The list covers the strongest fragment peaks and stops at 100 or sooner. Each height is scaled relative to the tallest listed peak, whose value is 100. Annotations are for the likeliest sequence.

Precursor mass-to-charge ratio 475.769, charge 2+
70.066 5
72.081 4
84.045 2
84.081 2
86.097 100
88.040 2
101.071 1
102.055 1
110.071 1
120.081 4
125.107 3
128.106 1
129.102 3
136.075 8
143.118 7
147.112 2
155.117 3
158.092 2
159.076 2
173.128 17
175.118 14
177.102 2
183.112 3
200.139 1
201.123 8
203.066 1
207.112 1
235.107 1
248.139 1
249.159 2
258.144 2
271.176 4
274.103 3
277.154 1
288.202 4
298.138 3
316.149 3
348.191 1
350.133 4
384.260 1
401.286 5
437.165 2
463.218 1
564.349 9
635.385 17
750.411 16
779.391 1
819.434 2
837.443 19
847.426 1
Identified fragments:
| m/z | ion |
|---|---|
| 86.10 | immonium L/I |
| 88.04 | immonium D |
| 136.08 | immonium Y |
| 158.09 | y1-NH3 |
| 173.13 | a2 |
| 175.12 | y1 |
| 183.11 | b2-H2O |
| 201.12 | b2 |
| 203.07 | internal-SD |
| 207.11 | internal-AY-CO |
| 235.11 | internal-AY |
| 249.16 | internal-YI-CO |
| 271.18 | y2-NH3 |
| 274.10 | internal-SDA |
| 277.15 | internal-YI |
| 288.20 | y2 |
| 298.14 | b3-H2O |
| 316.15 | b3 |
| 348.19 | internal-AYI |
| 350.13 | internal-DAY |
| 384.26 | y3-NH3 |
| 401.29 | y3 |
| 437.17 | internal-SDAY |
| 463.22 | internal-DAYI |
| 564.35 | y4 |
| 635.39 | y5 |
| 750.41 | y6 |
| 819.43 | y7-H2O |
| 837.44 | y7 |
Match: LSDAYILR, 99%
Bond coverage: 7 of 7
Precursor neutral mass: 949.523 Da

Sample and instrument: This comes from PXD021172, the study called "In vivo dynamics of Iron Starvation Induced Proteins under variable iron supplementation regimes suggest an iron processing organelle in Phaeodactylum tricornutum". Sample from Phaeodactylum tricornutum. Recorded for this sample: material: cells. Proteins were cut into peptides with trypsin. The mass spectrometer used for acquisition was Q Exactive Plus.